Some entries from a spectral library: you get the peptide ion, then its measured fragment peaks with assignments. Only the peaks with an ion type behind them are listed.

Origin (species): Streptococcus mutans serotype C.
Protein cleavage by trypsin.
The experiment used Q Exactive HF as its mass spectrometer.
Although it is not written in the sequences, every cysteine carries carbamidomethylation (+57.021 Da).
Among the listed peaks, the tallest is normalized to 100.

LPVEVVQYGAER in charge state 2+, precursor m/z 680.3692
1) 169.13	51 <internal PV-CO>
2) 175.12	10 <y1>
3) 183.15	28 <a2>
4) 197.13	28 <internal PV>
5) 211.14	36 <b2>
6) 229.12	12 <internal VE>
7) 326.17	39 <internal PVE>
8) 425.24	28 <internal PVEV>
9) 432.22	22 <y4>
10) 439.25	10 <b4>
11) 595.28	27 <y5>
12) 723.34	48 <y6>
13) 822.41	63 <y7>
14) 921.48	56 <y8>
15) 1032.50	8 <y9-H2O>
16) 1050.52	100 <y9>
17) 1149.58	47 <y10>
Chance of being right: 99%

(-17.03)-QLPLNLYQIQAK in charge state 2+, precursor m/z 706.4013
1) 101.07	8 <immonium Q>
2) 129.10	28 <y1-H2O>
3) 130.09	12 <y1-NH3>
4) 136.08	19 <immonium Y>
5) 147.11	20 <y1>
6) 183.15	67 <internal LP-CO>
7) 197.13	10 <a2>
8) 200.14	12 <y2-H2O>
9) 201.12	3 <y2-NH3>
10) 207.11	13 <b2-H2O>
11) 211.14	29 <internal LP>
12) 218.15	22 <y2>
13) 228.13	13 <internal LN>
14) 242.15	9 <internal QI>
15) 292.13	14 <internal YQ>
16) 322.18	36 <b3>
17) 325.19	100 <internal PLN>
18) 328.20	15 <y3-H2O>
19) 329.18	20 <y3-NH3>
20) 346.21	24 <y3>
21) 370.21	4 <internal QIQ>
22) 391.20	4 <internal NLY>
23) 405.21	14 <internal LYQ>
24) 438.27	16 <internal LPLN>
25) 459.29	30 <y4>
26) 519.26	4 <internal NLYQ>
27) 533.27	3 <internal YQIQ>
28) 549.30	9 <b5>
29) 570.32	8 <y5-NH3>
30) 585.83	10 <y10-NH3²⁺>
31) 587.35	20 <y5>
32) 662.38	28 <b6>
33) 729.39	3 <internal PLNLYQ>
34) 750.41	67 <y6>
35) 863.50	28 <y7>
36) 960.51	10 <y8-NH3>
37) 977.54	56 <y8>
38) 1073.60	7 <y9-NH3>
39) 1090.63	16 <y9>
Chance of being right: 99%

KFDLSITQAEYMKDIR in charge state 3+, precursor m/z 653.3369
1) 136.08	22 <immonium Y>
2) 173.13	7 <internal LS-CO>
3) 175.12	16 <y1>
4) 201.12	9 <internal LS>
5) 212.10	5 <internal TQ-H2O>
6) 229.12	5 <internal DL>
7) 230.11	6 <internal TQ>
8) 263.10	5 <internal FD>
9) 288.20	85 <y2>
10) 298.14	5 <internal DLS-H2O>
11) 316.15	5 <internal DLS>
12) 376.19	5 <internal FDL>
13) 391.20	5 <b3>
14) 394.22	5 <b7-H2O²⁺>
15) 403.23	17 <y3>
16) 502.77	21 <b9²⁺>
17) 531.32	10 <y4>
18) 591.31	9 <b5>
19) 627.81	6 <y10²⁺>
20) 662.36	16 <y5>
21) 704.40	10 <b6>
22) 787.44	5 <b7-H2O>
23) 805.45	5 <b7>
24) 825.42	27 <y6>
25) 933.50	5 <b8>
26) 954.47	23 <y7>
27) 1004.54	100 <b9>
28) 1025.51	34 <y8>
29) 1136.53	5 <y9-NH3>
30) 1153.56	10 <y9>
31) 1254.61	22 <y10>
Chance of being right: 99%